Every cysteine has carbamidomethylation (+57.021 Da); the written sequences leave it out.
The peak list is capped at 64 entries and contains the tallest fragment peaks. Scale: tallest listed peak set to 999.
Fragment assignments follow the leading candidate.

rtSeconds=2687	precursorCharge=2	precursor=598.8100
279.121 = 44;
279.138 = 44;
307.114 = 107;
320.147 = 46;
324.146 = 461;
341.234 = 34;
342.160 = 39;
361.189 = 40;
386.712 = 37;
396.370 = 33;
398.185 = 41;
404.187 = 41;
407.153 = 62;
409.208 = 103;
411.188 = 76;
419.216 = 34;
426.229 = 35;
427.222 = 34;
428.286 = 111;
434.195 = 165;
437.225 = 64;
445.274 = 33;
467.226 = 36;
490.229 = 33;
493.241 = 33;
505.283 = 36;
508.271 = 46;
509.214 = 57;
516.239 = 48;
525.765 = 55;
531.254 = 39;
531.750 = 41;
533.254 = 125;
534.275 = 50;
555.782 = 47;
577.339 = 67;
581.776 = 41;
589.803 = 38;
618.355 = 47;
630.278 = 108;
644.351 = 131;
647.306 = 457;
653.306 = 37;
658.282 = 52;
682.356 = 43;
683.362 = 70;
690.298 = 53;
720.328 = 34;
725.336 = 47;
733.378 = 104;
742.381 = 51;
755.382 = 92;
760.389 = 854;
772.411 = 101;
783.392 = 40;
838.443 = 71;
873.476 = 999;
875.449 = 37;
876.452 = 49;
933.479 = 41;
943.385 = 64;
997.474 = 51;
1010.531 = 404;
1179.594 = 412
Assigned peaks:
y4	434.195
y5 +V	533.254
y6 +N	647.306
y7 +L	760.389
y8 +L	873.476
y9 +H	1010.531
b2 +WH	324.146
b3 +L	437.225
y5-NH3	516.239
y6-NH3	630.278
y7-H2O	742.381
b3-H2O	419.216
p-H2O++	589.803
ID: WHLLNVGSDR
Estimated confidence: 99%
Modifications: none; Theoretical neutral mass: 1195.6098 Da; Bonds covered: 6 of 9; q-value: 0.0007; Source protein: Coagulation factor VIII-like (f8, A0A8C9ZK44); Protein positions: 1269-1278; Neutral mass: 1195.605 Da; Order taken from the database: G7-R10

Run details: The protease here was trypsin. Source instrument: timsTOF Pro.